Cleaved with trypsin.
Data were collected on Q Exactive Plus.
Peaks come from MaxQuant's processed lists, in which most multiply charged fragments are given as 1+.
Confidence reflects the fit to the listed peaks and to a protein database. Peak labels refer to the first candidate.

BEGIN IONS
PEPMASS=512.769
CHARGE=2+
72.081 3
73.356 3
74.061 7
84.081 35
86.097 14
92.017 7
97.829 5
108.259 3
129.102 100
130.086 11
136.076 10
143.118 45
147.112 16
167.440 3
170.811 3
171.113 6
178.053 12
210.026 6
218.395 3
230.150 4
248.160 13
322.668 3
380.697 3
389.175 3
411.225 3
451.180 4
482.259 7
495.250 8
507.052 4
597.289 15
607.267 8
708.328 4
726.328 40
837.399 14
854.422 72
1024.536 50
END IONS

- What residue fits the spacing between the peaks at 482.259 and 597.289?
  gap=115.030; residue=aspartate (D); residue mass=115.027

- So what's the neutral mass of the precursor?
  The calculation (m/z − 1.00728) × 2 returns 1023.523 Da.

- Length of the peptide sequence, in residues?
  Length: 9 residues.

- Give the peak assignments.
  129.102 y1-H2O
854.422 y7
1024.536 parent
143.118 a2
726.328 y6
84.081 immonium K-NH3
147.112 y1
597.289 y5
837.399 y7-NH3
86.097 immonium L/I
248.160 y2
130.086 y1-NH3
136.076 immonium Y
74.061 immonium T
482.259 y4
171.113 b2
230.150 y2-H2O
708.328 y6-H2O
451.180 int DAYT
411.225 y3

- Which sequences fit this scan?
  GLKEDAYTK (very high)

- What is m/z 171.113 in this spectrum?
  m/z 171.113: b2, the first 2 residues (GL), charge 1+.